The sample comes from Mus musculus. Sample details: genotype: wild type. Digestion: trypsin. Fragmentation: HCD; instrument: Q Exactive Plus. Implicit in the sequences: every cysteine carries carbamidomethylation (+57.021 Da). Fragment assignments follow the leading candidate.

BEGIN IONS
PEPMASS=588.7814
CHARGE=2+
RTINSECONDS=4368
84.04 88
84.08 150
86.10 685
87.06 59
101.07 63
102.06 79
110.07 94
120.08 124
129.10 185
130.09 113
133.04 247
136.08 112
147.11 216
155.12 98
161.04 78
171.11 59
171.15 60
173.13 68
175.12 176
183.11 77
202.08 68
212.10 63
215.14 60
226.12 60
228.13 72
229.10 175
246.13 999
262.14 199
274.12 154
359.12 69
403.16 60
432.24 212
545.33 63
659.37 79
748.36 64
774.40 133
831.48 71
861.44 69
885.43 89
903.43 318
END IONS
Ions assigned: 147.11: y1 +K, 262.14: y2 +D, 432.24: y4 +GI, 545.33: y5 +L, 659.37: y6 +N, 774.40: y7 +D, 903.43: y8 +E, 274.12: b2 +CL, 403.16: b3 +E, 129.10: y1-H2O, 130.09: y1-NH3, 885.43: y8-H2O, 133.04: a1, 246.13: a2, 171.11: int LG, 228.13: int NL, 359.12: int EDN, 84.04: imm. E-H2O, 84.08: imm. K-NH3, 86.10: imm. L/I, 87.06: imm. N, 102.06: imm. E
Top hit: CLEDNLGIDK 99%
Calculated monoisotopic mass: 1175.5492 Da
Precursor error: -0.8 ppm
Share of listed intensity explained: 73%
Cleavages seen: 7 of 9
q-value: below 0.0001
Observed mass: 1175.548 Da
Residues whose order the peaks leave open: C1-L2, G7-I8